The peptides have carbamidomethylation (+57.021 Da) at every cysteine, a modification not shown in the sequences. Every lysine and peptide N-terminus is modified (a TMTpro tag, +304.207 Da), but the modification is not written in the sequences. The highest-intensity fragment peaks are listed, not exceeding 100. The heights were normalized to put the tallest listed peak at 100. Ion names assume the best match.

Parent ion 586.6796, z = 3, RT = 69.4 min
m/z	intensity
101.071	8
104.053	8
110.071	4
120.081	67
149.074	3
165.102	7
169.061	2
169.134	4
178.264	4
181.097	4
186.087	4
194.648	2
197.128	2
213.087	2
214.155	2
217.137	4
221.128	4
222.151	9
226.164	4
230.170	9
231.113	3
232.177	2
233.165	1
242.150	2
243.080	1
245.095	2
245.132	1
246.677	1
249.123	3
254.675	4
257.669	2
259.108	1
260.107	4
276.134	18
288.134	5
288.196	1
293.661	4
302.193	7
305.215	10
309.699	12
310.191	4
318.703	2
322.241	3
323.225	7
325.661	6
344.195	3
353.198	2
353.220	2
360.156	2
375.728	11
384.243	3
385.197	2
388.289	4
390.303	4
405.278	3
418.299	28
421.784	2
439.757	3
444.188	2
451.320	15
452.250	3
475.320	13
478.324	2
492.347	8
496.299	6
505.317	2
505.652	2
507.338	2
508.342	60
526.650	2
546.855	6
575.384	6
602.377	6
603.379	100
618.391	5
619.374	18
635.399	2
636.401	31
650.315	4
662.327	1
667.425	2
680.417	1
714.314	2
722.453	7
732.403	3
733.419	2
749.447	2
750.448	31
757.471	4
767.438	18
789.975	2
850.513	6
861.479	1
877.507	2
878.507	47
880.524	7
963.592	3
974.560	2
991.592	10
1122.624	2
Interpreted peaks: 451.320 [y1 +K]; 226.164 [y1(2+)]; 508.342 [y2 +G]; 254.675 [y2(2+)]; 636.401 [y3 +Q]; 318.703 [y3(2+)]; 767.438 [y4 +M]; 880.524 [y5 +L]; 418.299 [b1 +I]; 475.320 [b2 +G]; 603.379 [b3 +Q]; 750.448 [b4 +F]; 878.507 [b5 +Q]; 991.592 [b6 +L]; 1122.624 [b7 +M]; 618.391 [y3-18]; 619.374 [y3-17]; 310.191 [y3-17(2+)]; 733.419 [b4-17]; 861.479 [b5-17]; 974.560 [b6-17]; 390.303 [a1]; 575.384 [a3]; 722.453 [a4]; 850.513 [a5]; 963.592 [a6]; 186.087 [int(GQ)]; 214.155 [int(QL-28)]; 217.137 [int(LM-28)]; 242.150 [int(QL)]; 245.132 [int(LM)]; 260.107 [int(MQ)]; 276.134 [int(QF)]; 101.071 [imm. Q]; 104.053 [imm. M]; 120.081 [imm. F]; 305.215 [cleaved tag]
Proposed sequence: IGQFQLMQGK, probability 99%
Elemental formula: C67[13C]14H134N16[15N]4O20S; Calculated mass: 1757.0155 Da; Bond coverage: 9 of 9; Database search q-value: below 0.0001; Source protein: Isovaleryl-CoA dehydrogenase, mitochondrial (Ivd, Q9JHI5); Species: Mus musculus; Residues the ladder does not order: none

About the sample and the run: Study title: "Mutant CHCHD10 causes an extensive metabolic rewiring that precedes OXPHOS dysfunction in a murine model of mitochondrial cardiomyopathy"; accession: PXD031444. The sample was obtained from Mus musculus. Experimental condition: material: heart. The protease used was trypsin. The mass spectrometer used was Orbitrap Fusion Lumos, with HCD as the fragmentation method.